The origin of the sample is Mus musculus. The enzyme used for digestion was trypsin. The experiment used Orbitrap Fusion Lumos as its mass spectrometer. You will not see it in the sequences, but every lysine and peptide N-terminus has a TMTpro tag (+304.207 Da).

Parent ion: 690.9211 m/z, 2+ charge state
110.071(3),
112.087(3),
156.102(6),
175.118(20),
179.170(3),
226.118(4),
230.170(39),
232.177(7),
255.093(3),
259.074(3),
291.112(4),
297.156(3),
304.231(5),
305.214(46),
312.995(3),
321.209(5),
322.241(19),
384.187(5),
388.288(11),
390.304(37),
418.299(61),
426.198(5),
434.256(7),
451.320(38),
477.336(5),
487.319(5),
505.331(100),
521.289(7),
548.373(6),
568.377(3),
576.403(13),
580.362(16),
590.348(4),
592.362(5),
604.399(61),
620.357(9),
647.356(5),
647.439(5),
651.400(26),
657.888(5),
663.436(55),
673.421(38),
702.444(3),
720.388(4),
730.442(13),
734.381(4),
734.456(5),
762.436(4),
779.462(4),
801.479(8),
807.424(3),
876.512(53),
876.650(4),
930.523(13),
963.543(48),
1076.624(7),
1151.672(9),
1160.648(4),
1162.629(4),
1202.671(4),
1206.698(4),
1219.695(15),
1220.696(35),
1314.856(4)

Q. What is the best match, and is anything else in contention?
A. ISPQAEK (0.99)

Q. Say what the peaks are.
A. 226.12 -> int. PQ; 297.16 -> int. PQA; 305.21 -> cleaved tag; 384.19 -> int. SPQA; 390.30 -> a1; 418.30 -> b1; 426.20 -> int. PQAE; 451.32 -> y1; 477.34 -> a2; 487.32 -> b2-H2O; 505.33 -> b2; 580.36 -> y2; 651.40 -> y3; 702.44 -> a4; 730.44 -> b4; 762.44 -> y4-NH3; 779.46 -> y4; 801.48 -> b5; 876.51 -> y5; 930.52 -> b6; 963.54 -> y6

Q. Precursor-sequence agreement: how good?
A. The theoretical value, m/z 690.9208, yields a relative error of +0.5 ppm.

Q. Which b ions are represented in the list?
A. b1, b2, b4, b5 and b6.